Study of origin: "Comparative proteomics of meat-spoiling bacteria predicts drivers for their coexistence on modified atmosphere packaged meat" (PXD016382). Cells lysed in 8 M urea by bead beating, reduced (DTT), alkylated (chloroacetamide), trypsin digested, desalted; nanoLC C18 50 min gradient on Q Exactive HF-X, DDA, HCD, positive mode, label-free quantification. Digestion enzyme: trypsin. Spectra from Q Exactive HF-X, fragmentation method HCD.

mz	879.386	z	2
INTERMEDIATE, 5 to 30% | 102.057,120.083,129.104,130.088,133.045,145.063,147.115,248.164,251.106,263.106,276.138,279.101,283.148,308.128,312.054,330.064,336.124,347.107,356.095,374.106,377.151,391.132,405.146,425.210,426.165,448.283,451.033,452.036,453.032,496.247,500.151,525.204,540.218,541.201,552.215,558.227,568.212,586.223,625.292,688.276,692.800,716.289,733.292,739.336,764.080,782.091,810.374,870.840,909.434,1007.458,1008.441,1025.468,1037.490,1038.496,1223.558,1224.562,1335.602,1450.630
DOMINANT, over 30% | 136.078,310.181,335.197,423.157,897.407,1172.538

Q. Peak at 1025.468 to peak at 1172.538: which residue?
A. Gap of 147.070 observed, consistent with residue mass 147.068 for phenylalanine (F).

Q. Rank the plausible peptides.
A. SGYDYFQSANEADYK (0.99)

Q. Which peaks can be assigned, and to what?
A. 136.08 is imm(Y), 897.41 is y8, 423.16 is b4, 1172.54 is y10, 310.18 is y2, 1025.47 is y9, 279.10 is int YD, 1008.44 is y9-NH3, 147.12 is y1, 810.37 is y7, 405.15 is b4-H2O, 558.23 is a5, 308.13 is b3, 739.34 is y6, 496.25 is y4, 586.22 is b5, 425.21 is y3, 1335.60 is y11, 129.10 is y1-H2O, 336.12 is int GYD, 251.11 is int YD-CO, 1450.63 is y12, 625.29 is y5, 568.21 is b5-H2O, 130.09 is y1-NH3, 733.29 is b6, 1007.46 is y9-H2O, 145.06 is b2, 120.08 is imm(F), 102.06 is imm(E), 276.14 is int FQ

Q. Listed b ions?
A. b2, b3, b4, b5 and b6.